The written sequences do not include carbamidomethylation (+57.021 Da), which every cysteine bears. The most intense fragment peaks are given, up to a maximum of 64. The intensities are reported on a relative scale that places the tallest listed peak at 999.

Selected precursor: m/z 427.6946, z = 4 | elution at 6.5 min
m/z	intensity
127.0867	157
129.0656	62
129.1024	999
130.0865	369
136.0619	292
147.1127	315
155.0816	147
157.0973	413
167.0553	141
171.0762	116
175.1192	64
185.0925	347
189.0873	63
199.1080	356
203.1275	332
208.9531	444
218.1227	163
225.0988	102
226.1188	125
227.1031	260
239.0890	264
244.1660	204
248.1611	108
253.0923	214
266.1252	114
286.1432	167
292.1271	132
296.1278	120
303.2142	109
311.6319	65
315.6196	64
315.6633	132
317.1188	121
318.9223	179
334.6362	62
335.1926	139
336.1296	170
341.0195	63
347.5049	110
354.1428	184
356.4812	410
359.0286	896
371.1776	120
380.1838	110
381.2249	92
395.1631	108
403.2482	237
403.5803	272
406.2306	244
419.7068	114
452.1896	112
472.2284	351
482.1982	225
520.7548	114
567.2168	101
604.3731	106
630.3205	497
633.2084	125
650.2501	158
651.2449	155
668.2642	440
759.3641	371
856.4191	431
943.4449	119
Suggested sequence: TDHQEGPSPESHASTK [secure]
Mods: none
Chemical formula: C69H106N22O29
Intensity explained: 46%
Measured neutral mass: 1706.749 Da
Annotated peaks: 147.1127 = y1, 248.1611 = y2, 335.1926 = y3, 406.2306 = y4, 630.3205 = y6, 315.6633 = y6(2+), 759.3641 = y7, 380.1838 = y7(2+), 856.4191 = y8, 286.1432 = y8(3+), 943.4449 = y9, 472.2284 = y9(2+), 520.7548 = y10(2+), 347.5049 = y10(3+), 354.1428 = b3, 482.1982 = b4, 668.2642 = b6, 334.6362 = b6(2+), 129.1024 = y1-H2O, 130.0865 = y1-NH3, 371.1776 = y7-H2O(2+), 419.7068 = y8-H2O(2+), 336.1296 = b3-H2O, 650.2501 = b6-H2O, 651.2449 = b6-NH3, 189.0873 = a2, 452.1896 = internal-HQEG

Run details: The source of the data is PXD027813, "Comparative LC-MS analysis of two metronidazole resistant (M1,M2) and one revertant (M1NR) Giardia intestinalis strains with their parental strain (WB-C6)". Sample species: Giardia lamblia ATCC 50803. The sample: material: trophozoite cells; medium: TYI-S-33; strain: WB-C6; genotype: parental, metronidazole sensitive. Protease: trypsin. Instrument: Q Exactive Plus (fragmentation by HCD).